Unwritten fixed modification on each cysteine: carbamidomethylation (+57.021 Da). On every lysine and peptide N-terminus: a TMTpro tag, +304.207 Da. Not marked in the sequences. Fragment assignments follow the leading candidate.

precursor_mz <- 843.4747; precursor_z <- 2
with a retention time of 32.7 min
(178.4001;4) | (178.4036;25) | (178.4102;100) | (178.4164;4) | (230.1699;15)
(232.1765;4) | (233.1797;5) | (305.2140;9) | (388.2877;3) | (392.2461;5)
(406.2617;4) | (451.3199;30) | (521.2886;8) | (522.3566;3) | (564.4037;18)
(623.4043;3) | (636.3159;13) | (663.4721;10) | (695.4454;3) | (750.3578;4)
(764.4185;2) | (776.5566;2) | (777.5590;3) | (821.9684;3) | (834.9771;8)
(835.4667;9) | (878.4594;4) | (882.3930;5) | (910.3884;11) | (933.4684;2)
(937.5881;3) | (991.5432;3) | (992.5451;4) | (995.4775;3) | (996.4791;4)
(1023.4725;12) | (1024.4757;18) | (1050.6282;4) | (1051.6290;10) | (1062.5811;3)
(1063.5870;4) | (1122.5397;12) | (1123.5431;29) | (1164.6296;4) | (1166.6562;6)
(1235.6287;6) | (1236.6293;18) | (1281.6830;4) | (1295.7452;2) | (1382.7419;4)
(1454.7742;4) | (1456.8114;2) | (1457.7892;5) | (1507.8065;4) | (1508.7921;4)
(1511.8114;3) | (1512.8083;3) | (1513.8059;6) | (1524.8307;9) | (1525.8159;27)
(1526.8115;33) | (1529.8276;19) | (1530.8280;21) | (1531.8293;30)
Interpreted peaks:
451.32,y1 +K
564.40,y2 +L
663.47,y3 +V
776.56,y4 +I
1050.63,y6 +NC
406.26,b1 +T
521.29,b2 +D
636.32,b3 +D
750.36,b4 +N
910.39,b5 +C
1023.47,b6 +I
1122.54,b7 +V
1235.63,b8 +L
882.39,a5
995.48,a6
305.21,whole tag
Plausible peptides:
* TDDNCIVLK (secure, 99%)
Modified residues: only the fixed ones
Theoretical neutral mass: 1684.9315 Da
Precursor mass error: +2.0 ppm
Matched intensity: 24%
Species: Homo sapiens
Precursor neutral mass: 1684.935 Da

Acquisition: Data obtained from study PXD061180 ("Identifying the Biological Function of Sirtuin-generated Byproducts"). Taxonomy: Homo sapiens. Proteolysis: trypsin. How were the spectra acquired? On Orbitrap Fusion Lumos, using HCD.